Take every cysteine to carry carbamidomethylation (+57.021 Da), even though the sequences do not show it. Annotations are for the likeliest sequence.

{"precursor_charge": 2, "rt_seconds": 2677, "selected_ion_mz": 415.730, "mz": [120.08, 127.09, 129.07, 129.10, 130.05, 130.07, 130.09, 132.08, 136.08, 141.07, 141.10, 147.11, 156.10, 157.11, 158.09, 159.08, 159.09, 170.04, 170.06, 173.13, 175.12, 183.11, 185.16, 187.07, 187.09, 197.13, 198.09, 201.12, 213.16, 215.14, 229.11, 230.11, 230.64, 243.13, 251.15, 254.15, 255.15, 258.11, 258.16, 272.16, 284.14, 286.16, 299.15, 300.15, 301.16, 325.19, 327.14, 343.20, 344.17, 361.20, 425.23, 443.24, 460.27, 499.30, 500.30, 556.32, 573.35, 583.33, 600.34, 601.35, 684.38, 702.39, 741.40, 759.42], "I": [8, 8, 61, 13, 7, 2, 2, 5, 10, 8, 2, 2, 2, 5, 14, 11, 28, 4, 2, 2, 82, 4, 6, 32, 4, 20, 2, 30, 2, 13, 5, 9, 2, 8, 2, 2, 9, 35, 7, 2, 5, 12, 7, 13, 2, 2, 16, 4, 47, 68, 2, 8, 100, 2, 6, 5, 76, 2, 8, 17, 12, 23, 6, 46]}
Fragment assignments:
175.12,y(1) +R
361.20,y(2) +W
460.27,y(3) +V
573.35,y(4) +I
702.39,y(5) +E
759.42,y(6) +G
129.07,b(2) +AG
258.11,b(3) +E
157.11,y(1)-H2O
158.09,y(1)-NH3
344.17,y(2)-NH3
443.24,y(3)-NH3
556.32,y(4)-NH3
684.38,y(5)-H2O
741.40,y(6)-H2O
230.11,a(3)
159.08,internal GE-CO
185.16,internal IV-CO
187.07,internal GE
213.16,internal IV
215.14,internal EI-CO
243.13,internal EI
258.16,internal VW-CO
286.16,internal VW
300.15,internal GEI
159.09,Imm-W
Peptide candidates: {"AGEIVWR": 0.99}
Molecular formula: C38H59N11O10 | Explained intensity: 76% | Protein: Probable cytosol aminopeptidase (pepA, Q73QZ3) | Protein positions: 386-392 | Protein's organism: Treponema denticola | Stretches of unproven order: none

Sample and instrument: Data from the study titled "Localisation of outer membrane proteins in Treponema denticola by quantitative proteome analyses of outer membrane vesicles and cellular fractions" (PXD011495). Organism(s): Treponema denticola ATCC 35405. Conditions of this sample: strain: ATCC 35405. enzyme=trypsin. Measurements were performed with Q Exactive as the instrument.